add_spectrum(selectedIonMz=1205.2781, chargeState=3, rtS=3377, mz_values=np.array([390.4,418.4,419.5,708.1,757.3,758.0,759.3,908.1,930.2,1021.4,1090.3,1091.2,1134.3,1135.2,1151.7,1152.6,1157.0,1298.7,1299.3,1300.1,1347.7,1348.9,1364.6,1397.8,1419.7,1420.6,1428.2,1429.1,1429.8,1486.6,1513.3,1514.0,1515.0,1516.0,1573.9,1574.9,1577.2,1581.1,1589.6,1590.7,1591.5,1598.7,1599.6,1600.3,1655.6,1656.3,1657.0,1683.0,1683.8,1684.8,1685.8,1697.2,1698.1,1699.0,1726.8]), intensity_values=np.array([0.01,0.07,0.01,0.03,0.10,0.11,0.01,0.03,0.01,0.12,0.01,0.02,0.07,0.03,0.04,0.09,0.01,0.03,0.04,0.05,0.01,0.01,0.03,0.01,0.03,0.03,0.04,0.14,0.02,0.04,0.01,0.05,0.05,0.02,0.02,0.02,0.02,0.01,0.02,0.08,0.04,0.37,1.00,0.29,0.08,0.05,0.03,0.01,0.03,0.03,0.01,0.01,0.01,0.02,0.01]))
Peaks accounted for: 1599.6 b25^2, 1598.7 y27^2, 1021.4 y18^2, 757.3 y13^2, 1655.6 b26^2, 418.4 b1, 1134.3 y20^2, 1514.0 y13, 1515.0 y13 iso1, 1428.2 y24^2, 908.1 y16^2, 708.1 y12^2, 419.5 b1 iso1
Interpretation: (itraq8)-IPEDEIW(diox)QPEPESVDVPARPITNTFLER [speculative, 35%]; else other [fair, 65%]
Neutral mass: 3612.812 Da

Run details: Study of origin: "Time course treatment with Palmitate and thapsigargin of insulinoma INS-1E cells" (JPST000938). Material from Rattus rattus was analysed. Sample details: material: INS-1E insulinoma cells; strain: INS-1E. The digest was prepared with trypsin. Acquisition details: instrument LTQ Orbitrap Velos, fragmentation CID. Fragment m/z values are accurate only to about 0.5.